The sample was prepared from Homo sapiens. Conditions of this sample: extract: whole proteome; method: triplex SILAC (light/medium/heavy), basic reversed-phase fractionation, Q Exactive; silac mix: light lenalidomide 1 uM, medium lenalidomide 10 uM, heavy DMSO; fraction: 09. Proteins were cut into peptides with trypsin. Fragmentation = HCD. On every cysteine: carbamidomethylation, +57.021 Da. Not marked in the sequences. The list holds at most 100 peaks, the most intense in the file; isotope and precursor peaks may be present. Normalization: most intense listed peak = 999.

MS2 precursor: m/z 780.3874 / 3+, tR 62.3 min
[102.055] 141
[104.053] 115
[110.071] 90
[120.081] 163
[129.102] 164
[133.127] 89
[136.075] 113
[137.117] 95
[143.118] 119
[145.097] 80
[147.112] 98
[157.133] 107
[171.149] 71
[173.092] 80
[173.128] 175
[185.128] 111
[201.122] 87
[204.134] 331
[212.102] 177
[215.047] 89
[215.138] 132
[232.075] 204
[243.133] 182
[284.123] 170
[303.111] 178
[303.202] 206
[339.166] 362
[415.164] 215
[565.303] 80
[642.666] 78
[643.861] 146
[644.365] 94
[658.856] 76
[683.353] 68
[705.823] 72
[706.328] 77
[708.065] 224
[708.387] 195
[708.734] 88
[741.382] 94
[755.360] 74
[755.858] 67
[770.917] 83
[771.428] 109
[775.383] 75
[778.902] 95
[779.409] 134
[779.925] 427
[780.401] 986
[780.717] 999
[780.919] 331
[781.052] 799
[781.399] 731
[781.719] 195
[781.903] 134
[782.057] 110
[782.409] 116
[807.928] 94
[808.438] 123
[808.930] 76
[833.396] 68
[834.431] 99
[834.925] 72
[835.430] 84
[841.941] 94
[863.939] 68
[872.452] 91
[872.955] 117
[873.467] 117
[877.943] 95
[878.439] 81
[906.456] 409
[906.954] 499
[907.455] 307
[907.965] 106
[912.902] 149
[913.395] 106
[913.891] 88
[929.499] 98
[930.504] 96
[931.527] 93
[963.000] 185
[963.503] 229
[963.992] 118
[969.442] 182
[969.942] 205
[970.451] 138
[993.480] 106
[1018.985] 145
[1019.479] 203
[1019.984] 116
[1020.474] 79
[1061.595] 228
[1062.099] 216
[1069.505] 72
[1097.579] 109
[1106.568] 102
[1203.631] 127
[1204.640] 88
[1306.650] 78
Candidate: [-17.0265]-QATMLGSHDELRSPSACLVVGK
Match confidence: 99%
Other contenders: nothing close
Mods: cyclisation to pyroglutamate on the N-terminus
Elemental formula: C98H163N29O33S2
Theoretical neutral mass: 2338.1410 Da
Mass error: -0.2 ppm
Matched intensity: 31%
Bond coverage: 12 of 21
Observed mass: 2338.140 Da
Fragment annotation:
y1 147.11
y2 204.13
y3 303.20
y12(2+) 643.86
y13(2+) 708.39
y15(2+) 834.43
y16(2+) 877.94
y17(2+) 906.46
y18(2+) 963.00
b3 284.12
b4 415.16
b17(2+) 912.90
b18(2+) 969.44
b19(2+) 1018.99
y1-18 129.10
imm E 102.06
imm M 104.05
imm H 110.07
y12(2+) isotope 644.37
y15(2+) isotope 834.93
y15(2+) 2nd isotope 835.43
y16(2+) isotope 878.44
y17(2+) isotope 906.95
y17(2+) 2nd isotope 907.46
y18(2+) isotope 963.50
b18(2+) isotope 969.94
b18(2+) 2nd isotope 970.45
b19(2+) isotope 1019.48
b19(2+) 2nd isotope 1019.98